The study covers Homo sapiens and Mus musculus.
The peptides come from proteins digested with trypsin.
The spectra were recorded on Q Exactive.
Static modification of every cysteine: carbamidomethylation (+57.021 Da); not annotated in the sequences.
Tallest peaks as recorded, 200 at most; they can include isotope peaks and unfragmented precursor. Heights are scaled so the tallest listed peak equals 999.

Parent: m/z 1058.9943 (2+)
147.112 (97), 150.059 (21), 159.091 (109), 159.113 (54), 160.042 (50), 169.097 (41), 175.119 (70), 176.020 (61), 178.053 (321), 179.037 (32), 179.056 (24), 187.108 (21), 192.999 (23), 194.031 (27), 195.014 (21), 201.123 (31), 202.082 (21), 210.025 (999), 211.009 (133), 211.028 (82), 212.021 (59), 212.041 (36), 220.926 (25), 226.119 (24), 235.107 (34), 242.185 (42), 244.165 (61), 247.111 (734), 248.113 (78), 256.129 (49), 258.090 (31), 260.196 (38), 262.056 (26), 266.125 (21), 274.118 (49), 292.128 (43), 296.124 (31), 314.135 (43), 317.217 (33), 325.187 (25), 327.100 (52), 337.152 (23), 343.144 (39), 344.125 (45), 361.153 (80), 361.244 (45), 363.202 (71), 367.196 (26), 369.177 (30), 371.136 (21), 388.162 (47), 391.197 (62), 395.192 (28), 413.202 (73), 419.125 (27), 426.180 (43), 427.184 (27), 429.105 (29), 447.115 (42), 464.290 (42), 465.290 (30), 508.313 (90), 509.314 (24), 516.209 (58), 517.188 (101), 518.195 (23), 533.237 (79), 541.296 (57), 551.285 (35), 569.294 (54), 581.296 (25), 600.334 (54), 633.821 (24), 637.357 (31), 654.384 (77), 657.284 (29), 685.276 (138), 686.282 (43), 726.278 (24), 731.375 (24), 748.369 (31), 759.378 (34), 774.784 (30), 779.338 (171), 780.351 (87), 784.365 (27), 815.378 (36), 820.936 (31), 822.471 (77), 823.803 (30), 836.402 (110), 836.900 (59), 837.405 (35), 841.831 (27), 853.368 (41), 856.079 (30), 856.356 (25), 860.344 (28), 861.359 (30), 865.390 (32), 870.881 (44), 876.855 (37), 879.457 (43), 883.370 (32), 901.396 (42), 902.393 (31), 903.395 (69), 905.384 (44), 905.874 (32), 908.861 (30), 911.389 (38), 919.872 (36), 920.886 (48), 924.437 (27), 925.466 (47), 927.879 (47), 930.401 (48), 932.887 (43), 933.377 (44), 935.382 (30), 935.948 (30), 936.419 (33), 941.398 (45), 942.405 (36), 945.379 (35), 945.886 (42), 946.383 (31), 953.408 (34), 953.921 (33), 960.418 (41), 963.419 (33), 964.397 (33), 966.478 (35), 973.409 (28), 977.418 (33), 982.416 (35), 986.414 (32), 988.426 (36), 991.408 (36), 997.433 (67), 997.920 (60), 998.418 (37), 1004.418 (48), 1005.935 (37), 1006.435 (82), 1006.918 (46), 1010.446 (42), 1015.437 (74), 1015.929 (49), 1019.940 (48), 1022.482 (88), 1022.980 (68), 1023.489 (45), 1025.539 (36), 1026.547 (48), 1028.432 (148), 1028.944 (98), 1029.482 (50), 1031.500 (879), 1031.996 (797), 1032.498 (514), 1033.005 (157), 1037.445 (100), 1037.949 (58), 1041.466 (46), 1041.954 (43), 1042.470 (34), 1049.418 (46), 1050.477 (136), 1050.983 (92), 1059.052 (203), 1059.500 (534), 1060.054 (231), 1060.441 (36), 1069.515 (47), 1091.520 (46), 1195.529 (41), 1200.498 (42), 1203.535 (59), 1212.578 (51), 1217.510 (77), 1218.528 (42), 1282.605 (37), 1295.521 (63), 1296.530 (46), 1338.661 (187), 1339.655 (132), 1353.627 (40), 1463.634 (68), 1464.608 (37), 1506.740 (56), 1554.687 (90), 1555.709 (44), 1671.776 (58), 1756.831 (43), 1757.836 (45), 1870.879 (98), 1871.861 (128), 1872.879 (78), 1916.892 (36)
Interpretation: LKPDTVPAPCCVPASYNPM, highly likely, 85%
Monoisotopic mass: 2115.9792 Da
Precursor mass error: -2.4 ppm
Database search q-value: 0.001
Protein's organism: Homo sapiens
Measured neutral mass: 2115.974 Da
Stretches of unproven order: L1-K2, P3-V6, P7-A8, P9-V12, P13-A14, S15-Y16
Assigned peaks: 150.059 y1, 242.185 b2, 247.111 y2, 248.113 y2 13C, 256.129 internal PAS, 296.124 internal PDT-H2O, 314.135 internal PDT, 343.144 y3-H2O, 344.125 y3-NH3, 361.153 y3, 413.202 internal PDTV, 426.180 internal PAPC, 427.184 internal PAPC 13C, 517.188 internal PCCV, 518.195 internal PCCV 13C, 533.237 internal PASYN, 581.296 internal PDTVPA, 637.357 b6-NH3, 654.384 b6, 685.276 internal PAPCCV, 686.282 internal PAPCCV 13C, 779.338 y7, 822.471 b8, 935.948 b17++, 1050.477 prec-NH3++, 1050.983 prec-NH3++ 13C, 1295.521 y11, 1296.530 y11 13C, 1338.661 b12, 1339.655 b12 13C, 1506.740 b14, 1756.831 b16, 1757.836 b16 13C, 1870.879 b17